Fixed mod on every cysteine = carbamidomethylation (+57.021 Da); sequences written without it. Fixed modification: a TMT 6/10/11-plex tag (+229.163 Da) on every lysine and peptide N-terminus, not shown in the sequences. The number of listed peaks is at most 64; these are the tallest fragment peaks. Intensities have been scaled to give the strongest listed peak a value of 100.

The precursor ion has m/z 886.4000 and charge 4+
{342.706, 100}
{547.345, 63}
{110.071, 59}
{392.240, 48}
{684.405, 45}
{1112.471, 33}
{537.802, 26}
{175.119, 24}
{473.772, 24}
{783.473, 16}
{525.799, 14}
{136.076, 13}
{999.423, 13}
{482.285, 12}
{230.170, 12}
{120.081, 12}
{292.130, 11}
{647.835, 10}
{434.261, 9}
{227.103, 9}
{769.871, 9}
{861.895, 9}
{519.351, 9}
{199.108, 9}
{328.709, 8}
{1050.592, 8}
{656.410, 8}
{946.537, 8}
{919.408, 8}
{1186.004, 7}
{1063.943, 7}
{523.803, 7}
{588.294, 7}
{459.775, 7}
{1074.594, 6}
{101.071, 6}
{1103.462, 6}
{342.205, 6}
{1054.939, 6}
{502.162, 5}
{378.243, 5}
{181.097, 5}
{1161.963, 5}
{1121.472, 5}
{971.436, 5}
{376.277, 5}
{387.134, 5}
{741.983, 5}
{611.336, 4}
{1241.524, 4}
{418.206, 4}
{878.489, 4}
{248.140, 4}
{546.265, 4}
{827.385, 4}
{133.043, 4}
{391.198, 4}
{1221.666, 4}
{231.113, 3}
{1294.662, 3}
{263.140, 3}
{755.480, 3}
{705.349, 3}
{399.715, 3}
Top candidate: FGIHVYQFPECDS[Phospho]DEDEDFKQQDR
ID confidence: 0.99
Theoretical neutral mass: 3541.5539 Da
Error: +4.8 ppm
Measured neutral mass: 3541.571 Da
Order not shown by the fragments: F1-G2, P9-S13, E17-D18, F19-K20, Q22-D23
Peak assignments: {"101.07": "immonium Q", "110.07": "immonium H", "120.08": "immonium F", "133.04": "immonium C(cam)", "136.08": "immonium Y", "175.12": "y1+", "199.11": "int(PE-CO)", "227.10": "int(PE)", "230.17": "whole tag", "263.14": "int(VY)", "292.13": "int(YQ)", "342.71": "b4++", "387.13": "int(PEC)", "391.20": "int(VYQ)", "392.24": "b5++", "418.21": "y3+", "434.26": "b2+", "473.77": "b6++", "502.16": "int(PECD)", "519.35": "a3+", "525.80": "y6++", "537.80": "b7++", "546.27": "y4+", "547.35": "b3+", "611.34": "b8++", "647.84": "y8++", "656.41": "a4+", "684.41": "b4+", "705.35": "y9++", "755.48": "a5+", "769.87": "y10++", "783.47": "b5+", "827.39": "y11++", "919.41": "y13-H3PO4++", "946.54": "b6+", "999.42": "y21+++", "1050.59": "y6+", "1063.94": "y15-H3PO4++", "1074.59": "b7+", "1112.47": "y16-H3PO4++", "1186.00": "y17-H3PO4++", "1221.67": "b8+", "1294.66": "y8+"}

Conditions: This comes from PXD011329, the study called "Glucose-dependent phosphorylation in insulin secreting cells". The sample was taken from Rattus norvegicus. Sample conditions: strain: INS-1E; material: cell lysate; medium: Krebs-Ringer bicarbonate HEPES buffer; extract: TiO2 phosphopeptide-enriched; multiplexed conditions: high glucose 16.7 mM and low glucose 2.5 mM at 5, 30 and 60 min. Digestion was done with trypsin. Mass spectrometer used: LTQ Orbitrap Elite.